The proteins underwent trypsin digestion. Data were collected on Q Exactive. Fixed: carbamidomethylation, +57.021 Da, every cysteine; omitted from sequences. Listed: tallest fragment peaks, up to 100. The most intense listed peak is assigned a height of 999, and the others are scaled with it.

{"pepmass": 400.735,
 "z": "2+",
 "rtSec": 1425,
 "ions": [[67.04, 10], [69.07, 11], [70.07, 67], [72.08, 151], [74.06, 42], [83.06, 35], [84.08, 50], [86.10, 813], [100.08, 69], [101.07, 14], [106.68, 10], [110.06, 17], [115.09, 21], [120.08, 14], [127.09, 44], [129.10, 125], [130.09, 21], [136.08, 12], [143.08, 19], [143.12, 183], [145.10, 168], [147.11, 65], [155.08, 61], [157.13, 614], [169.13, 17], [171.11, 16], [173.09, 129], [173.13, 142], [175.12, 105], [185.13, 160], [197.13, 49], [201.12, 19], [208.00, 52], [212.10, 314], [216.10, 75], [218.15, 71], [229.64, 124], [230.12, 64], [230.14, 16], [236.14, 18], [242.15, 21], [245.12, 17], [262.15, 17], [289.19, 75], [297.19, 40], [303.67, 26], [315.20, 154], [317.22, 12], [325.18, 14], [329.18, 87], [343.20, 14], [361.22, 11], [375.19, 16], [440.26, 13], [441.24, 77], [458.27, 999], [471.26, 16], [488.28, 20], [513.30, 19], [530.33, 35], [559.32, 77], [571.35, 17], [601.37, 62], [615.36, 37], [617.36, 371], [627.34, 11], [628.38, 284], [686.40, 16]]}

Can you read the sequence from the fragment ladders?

The precursor ion at m/z 400.735 carries charge 2+, so its neutral mass is 799.455 Da.

The y-ion series, read from the C-terminus, with a start of 19.018 (water plus a proton):
y1 175.12: +156.10 = R
y2 262.15: +87.03 = S
y3 361.22: +99.07 = V
y4 458.27: +97.05 = P
y5 571.35: +113.08 = L/I
y6 628.38: +57.03 = G
How far from the last y ion to MH+? 172.08 = perhaps A + T (order unknown)

Here is the b series, read from the N-terminus and starting from a proton (1.007):
b2 173.09: +172.08 = perhaps A + T (order unknown)
b3 230.12: +57.03 = G
b4 343.20: +113.08 = L/I

Partial sequence: <172.08>GLPVSR. Any L could be I.

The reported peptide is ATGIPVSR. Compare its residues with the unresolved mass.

172.08 Da is AT, whose residues add up to 172.085.
Calculated mass 799.455 Da; observed 799.455 Da.

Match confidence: 0.99
Fragment annotation: 70.07 immonium P, 72.08 immonium V, 74.06 immonium T, 86.10 immonium L/I, 143.12 internal GI-CO, 145.10 a2, 155.08 b2-H2O, 169.13 internal PV-CO, 171.11 internal GI, 173.09 b2, 175.12 y1, 197.13 internal PV, 212.10 b3-H2O, 229.64 y4++, 230.12 b3, 245.12 y2-NH3, 262.15 y2, 315.20 a4, 325.18 b4-H2O, 343.20 b4, 361.22 y3, 440.26 y4-H2O, 441.24 y4-NH3, 458.27 y4, 571.35 y5, 628.38 y6